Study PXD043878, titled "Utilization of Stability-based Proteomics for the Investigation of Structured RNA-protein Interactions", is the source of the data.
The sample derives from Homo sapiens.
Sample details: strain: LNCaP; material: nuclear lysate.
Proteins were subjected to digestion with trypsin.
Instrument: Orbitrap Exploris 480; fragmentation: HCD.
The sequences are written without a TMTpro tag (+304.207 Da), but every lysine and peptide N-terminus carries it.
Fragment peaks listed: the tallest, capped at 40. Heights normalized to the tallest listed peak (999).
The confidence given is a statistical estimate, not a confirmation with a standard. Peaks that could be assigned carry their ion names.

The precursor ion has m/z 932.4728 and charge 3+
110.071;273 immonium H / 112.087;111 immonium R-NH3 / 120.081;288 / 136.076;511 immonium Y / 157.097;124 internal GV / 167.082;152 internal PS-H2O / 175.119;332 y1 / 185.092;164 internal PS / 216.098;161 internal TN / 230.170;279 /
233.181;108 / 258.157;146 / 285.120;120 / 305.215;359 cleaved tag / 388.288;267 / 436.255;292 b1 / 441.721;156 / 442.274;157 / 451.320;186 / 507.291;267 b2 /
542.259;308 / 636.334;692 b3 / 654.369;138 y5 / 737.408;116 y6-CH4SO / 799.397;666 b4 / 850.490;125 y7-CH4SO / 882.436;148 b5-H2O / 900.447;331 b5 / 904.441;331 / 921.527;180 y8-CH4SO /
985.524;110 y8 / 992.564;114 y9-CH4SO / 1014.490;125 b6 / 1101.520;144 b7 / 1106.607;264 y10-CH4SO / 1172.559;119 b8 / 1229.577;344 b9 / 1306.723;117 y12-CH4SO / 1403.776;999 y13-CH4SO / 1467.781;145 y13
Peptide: MAEYTNSAGVPSLNAALM[Oxidation]HTLQR (99%)
Elemental formula: C113[13C]7H196N32[15N]2O38S2 | Calculated monoisotopic mass: 2794.4067 Da | Precursor mass error: -3.6 ppm | Intensity explained: 76% | From protein: Golgi SNAP receptor complex member 1 (GOSR1, O95249) | Position in protein: 88-110 | Precursor neutral mass: 2794.397 Da